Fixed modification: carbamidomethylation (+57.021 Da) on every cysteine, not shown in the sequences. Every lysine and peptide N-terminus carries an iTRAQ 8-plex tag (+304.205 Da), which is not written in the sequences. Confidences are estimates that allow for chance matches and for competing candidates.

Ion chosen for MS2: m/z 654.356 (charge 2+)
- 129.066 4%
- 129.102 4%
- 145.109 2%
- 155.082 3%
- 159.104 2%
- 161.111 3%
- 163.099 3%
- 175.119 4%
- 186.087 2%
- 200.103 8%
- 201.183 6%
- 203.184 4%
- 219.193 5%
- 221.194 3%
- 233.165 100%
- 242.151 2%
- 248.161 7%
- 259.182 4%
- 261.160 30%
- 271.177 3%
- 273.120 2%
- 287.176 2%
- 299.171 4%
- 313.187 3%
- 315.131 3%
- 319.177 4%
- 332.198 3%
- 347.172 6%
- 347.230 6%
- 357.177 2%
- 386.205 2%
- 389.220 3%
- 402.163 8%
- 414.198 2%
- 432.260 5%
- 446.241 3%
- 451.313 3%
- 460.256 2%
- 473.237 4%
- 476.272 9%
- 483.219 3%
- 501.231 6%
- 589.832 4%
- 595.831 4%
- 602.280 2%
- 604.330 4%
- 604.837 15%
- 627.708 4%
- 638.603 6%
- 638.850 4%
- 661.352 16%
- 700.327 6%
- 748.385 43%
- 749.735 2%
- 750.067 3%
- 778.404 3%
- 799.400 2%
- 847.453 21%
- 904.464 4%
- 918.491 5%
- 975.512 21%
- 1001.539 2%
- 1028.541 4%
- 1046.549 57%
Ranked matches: no peptide assigned

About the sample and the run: The sample is from Phaeodactylum tricornutum. Conditions of this sample: material: cells; fraction: fraction 2. What were the spectra measured on? LTQ Orbitrap Velos.